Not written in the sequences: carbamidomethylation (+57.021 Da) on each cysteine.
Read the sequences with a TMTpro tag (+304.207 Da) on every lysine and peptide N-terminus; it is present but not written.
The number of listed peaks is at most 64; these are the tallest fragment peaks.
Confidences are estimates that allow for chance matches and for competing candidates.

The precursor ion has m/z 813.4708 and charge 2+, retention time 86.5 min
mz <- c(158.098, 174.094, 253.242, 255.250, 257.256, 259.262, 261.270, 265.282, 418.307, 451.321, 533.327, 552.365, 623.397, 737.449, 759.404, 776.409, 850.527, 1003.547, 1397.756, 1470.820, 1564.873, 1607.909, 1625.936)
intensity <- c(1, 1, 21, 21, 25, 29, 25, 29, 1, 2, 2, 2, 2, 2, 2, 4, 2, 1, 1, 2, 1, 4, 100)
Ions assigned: y1 451.32, y2 552.37, y3 623.40, y4 737.45, y5 850.53, b2 533.33, b4 776.41, b6 1003.55, prec 1625.94
Leading candidate: LDQDINATK [90%]
Modifications: only the fixed ones
Molecular formula: C58[13C]14H122N14[15N]4O23
Theoretical neutral mass: 1624.9281 Da
Error: -0.7 ppm

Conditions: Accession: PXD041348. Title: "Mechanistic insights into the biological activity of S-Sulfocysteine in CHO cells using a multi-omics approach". Material from Cricetulus griseus was analysed. Sample details: run type: fraction series; strain: CHO-K1 GS; material: cells; extract: tryptic peptides, high pH reversed-phase fraction; fraction: fraction 2. The sample was digested using trypsin. Instrument used: timsTOF Pro.